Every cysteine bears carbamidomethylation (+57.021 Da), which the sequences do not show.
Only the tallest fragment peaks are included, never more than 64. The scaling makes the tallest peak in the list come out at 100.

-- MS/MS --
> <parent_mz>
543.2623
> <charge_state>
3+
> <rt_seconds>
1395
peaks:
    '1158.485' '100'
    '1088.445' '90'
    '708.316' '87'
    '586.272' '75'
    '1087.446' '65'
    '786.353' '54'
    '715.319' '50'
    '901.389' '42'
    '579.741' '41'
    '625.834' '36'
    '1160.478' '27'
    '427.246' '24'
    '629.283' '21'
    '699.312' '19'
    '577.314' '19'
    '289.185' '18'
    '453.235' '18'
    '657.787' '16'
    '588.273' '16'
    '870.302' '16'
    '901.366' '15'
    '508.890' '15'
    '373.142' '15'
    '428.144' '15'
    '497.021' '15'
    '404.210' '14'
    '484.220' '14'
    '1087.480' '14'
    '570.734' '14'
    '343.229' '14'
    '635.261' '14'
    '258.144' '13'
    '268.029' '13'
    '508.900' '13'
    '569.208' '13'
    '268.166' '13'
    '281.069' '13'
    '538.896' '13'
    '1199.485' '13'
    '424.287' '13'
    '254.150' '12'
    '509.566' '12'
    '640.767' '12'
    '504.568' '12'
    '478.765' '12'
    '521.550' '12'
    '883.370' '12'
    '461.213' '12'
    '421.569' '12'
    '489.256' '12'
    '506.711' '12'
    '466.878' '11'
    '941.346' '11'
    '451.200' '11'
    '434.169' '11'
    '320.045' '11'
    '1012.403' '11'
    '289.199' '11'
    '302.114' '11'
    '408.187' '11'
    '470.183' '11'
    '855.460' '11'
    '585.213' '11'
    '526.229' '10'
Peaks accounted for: [(1158.485, "y11"), (708.316, "y14^2"), (586.272, "y5"), (1087.446, "y10"), (786.353, "y7"), (715.319, "y6"), (901.389, "y8"), (579.741, "y11^2"), (629.283, "y12^2"), (699.312, "y14-H2O^2"), (289.185, "y3"), (657.787, "y13^2"), (570.734, "y11-H2O^2"), (258.144, "internal-TGV"), (883.370, "y8-H2O"), (506.711, "y9-H2O^2"), (451.200, "y8^2"), (1012.403, "y9-H2O")]
First choice: VLTGVAGEDAECHAAK, almost certain
Molecular formula: C67H110N20O25S | Monoisotopic mass: 1626.7672 Da | Error: -1.3 ppm | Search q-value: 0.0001 | Observed mass: 1626.765 Da

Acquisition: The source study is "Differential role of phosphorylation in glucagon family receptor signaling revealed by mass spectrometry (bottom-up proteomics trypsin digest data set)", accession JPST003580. Taxon: Homo sapiens. Recorded for this sample: strain: FreeStyle 293-F; material: cells; treatment: glucagon (1-29); dose: 1 µM; time: 10 min. The peptides result from digestion with trypsin.